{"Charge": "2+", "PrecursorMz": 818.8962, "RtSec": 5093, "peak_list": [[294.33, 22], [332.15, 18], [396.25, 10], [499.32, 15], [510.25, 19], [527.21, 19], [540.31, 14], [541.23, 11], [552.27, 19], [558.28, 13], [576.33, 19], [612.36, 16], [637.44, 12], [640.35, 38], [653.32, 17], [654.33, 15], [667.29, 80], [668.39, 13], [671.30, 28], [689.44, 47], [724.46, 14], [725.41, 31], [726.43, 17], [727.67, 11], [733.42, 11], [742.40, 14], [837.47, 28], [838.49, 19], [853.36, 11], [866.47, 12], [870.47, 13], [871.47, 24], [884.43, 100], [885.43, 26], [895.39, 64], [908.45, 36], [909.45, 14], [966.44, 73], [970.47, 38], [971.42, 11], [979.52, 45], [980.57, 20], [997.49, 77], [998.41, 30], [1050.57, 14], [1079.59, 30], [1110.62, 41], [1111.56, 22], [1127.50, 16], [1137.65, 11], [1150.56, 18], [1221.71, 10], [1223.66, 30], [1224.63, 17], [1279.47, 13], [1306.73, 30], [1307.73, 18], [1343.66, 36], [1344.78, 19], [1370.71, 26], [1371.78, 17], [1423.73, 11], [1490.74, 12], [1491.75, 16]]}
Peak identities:
294.33,y2 +FK
510.25,y4 +TD
884.43,y8
997.49,y9 +I
1110.62,y10 +I
1223.66,y11 +I
1370.71,y12 +M[Oxidation]
527.21,b4
640.35,b5 +I
1127.50,b10
1343.66,b12 +TD
1490.74,b13 +F
396.25,b3-H2O
725.41,a6
499.32,y9^2+ or a4
612.36,a5 or y11^2+
885.43,y8 iso1
998.41,y9 iso1
1111.56,y10 iso1
1224.63,y11 iso1
1344.78,b12 iso1
1371.78,y12 iso1
Possible identities:
- HEM[Oxidation]IIIGTTDTDFK, probability 99%
Modified residues: oxidation on M3 | Elemental formula: C71H113N17O25S | Theoretical neutral mass: 1635.7814 Da | Share of listed intensity explained: 40% | Bond coverage: 8 of 13 | Precursor neutral mass: 1635.778 Da

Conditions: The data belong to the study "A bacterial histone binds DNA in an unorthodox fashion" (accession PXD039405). Conditions of this sample: organism: Bdellovibrio bacteriovorus; material: cells; extract: sucrose gradient top fraction (soluble cytosolic proteins); method: LTQ Orbitrap Velos, CID, 120 min stepped gradient. Digestion protease: trypsin. Spectra were acquired by CID fragmentation. Low-resolution MS/MS; allow 0.5 m/z on fragment masses.